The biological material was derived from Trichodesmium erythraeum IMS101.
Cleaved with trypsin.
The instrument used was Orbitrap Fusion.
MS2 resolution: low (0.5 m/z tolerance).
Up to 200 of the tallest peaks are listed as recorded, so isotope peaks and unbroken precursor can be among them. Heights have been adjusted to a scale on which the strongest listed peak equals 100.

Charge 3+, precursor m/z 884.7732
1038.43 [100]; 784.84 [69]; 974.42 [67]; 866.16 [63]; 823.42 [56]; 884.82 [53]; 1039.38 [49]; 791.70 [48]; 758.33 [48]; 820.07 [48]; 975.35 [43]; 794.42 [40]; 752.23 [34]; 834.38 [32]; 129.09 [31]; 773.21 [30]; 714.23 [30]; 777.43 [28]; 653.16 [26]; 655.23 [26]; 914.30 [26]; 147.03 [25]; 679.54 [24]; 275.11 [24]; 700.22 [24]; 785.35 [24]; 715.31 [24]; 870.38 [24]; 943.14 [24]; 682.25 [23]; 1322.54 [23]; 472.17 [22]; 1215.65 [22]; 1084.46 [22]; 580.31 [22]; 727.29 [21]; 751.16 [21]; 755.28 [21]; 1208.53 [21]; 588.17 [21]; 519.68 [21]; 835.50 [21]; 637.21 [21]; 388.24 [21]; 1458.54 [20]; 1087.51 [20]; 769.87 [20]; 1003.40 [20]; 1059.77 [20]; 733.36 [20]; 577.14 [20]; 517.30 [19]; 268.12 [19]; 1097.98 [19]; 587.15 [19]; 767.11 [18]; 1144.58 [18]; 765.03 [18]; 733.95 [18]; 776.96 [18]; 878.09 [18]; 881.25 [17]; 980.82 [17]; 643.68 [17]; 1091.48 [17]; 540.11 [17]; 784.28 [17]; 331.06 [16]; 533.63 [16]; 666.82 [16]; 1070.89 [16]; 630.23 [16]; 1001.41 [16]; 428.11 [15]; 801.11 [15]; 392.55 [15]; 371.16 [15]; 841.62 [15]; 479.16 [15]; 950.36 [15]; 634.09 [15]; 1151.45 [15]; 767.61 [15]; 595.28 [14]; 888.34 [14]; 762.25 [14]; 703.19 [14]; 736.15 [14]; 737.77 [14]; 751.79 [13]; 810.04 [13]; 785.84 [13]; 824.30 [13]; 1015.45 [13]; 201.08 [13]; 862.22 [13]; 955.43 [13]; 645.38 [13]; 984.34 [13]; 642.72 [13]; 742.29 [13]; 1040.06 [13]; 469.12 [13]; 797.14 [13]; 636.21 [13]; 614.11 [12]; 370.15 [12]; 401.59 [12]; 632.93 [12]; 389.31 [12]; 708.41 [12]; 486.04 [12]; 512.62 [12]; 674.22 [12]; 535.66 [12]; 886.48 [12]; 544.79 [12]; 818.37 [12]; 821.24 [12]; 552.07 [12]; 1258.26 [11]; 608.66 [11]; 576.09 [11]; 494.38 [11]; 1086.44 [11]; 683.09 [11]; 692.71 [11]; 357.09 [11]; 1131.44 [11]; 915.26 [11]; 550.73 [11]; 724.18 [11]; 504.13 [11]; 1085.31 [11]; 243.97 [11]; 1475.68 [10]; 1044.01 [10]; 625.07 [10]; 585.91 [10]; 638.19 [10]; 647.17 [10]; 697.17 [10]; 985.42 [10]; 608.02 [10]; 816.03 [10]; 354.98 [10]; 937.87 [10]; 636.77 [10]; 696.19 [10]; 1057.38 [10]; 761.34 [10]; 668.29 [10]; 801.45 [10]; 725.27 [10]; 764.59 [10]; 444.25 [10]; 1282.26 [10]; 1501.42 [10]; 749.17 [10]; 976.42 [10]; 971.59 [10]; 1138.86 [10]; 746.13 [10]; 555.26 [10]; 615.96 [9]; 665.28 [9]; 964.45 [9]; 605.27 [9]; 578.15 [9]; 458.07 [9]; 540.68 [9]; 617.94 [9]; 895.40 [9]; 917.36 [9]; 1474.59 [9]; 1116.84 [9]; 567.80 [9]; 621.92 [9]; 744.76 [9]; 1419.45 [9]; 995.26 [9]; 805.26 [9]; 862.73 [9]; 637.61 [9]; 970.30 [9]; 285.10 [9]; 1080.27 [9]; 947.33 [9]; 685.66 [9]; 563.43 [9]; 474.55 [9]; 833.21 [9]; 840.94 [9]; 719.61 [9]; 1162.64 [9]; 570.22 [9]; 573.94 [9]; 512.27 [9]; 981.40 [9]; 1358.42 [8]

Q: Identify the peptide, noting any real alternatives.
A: IDKDNQSISITDNGIGM(ox)TTDEIKK
Confidence: 0.99

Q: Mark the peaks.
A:
- y1-18, 129.09
- y1, 147.03
- a2, 201.08
- y2, 275.11
- b3, 357.09
- y3, 388.24
- b4, 472.17
- y4, 517.30
- b6, 714.23
- y6, 733.36
- y14^2, 769.87
- b7-17, 784.28
- y7, 834.38
- y7+i, 835.50
- b8, 914.30
- b8+i, 915.26
- y8, 981.40
- b9-17, 984.34
- b9-17+i, 985.42
- b9, 1001.41
- y9, 1038.43
- y9+i, 1039.38
- y10, 1151.45
- y11, 1208.53
- y12, 1322.54

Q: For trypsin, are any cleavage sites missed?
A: 2 found, after K3 and K23.

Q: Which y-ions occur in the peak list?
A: y1, y2, y3, y4, y6, y7, y8, y9, y10, y11, y12 and y14.

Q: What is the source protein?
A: ATP-binding region, ATPase-like (Tery_4127, Q10X89), residues 69 to 92.

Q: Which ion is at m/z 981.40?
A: It is y8 at m/z 981.40: the last 8 residues (MTTDEIKK), charge 1+.